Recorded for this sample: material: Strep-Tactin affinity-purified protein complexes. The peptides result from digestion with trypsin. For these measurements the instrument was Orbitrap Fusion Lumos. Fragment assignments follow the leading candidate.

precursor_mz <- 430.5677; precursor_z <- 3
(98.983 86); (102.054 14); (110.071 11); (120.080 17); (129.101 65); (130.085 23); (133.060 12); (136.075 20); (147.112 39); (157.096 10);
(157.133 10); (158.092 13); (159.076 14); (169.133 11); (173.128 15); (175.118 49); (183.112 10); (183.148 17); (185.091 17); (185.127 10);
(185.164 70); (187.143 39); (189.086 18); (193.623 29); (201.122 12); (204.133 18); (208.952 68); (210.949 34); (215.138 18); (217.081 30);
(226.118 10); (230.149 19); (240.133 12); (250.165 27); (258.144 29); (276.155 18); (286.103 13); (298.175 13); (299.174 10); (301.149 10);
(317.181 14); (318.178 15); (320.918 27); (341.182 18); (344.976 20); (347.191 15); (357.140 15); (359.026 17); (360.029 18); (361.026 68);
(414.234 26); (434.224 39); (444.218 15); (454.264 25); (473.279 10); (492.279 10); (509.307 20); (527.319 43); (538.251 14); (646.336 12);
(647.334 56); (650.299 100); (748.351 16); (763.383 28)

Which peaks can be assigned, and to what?
* 650.299 = y6
* 129.101 = y1-H2O
* 527.319 = b5
* 147.112 = y1
* 434.224 = y4
* 258.144 = y2-H2O
* 763.383 = y7
* 414.234 = b4
* 130.085 = y1-NH3
* 509.307 = b5-H2O
* 230.149 = b2
* 276.155 = y2
* 347.191 = y3
* 317.181 = b3
* 102.054 = imm. E
* 298.175 = internal-SPI
* 299.174 = b3-H2O

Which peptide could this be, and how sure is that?
TKSPIISESAEK (almost certain)

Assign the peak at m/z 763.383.
The peak at m/z 763.383 is y7: the last 7 residues (ISESAEK), charge 1+.

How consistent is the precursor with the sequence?
The calculated m/z is 430.5698, so the error is -4.8 ppm.

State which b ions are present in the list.
b2, b3, b4 and b5.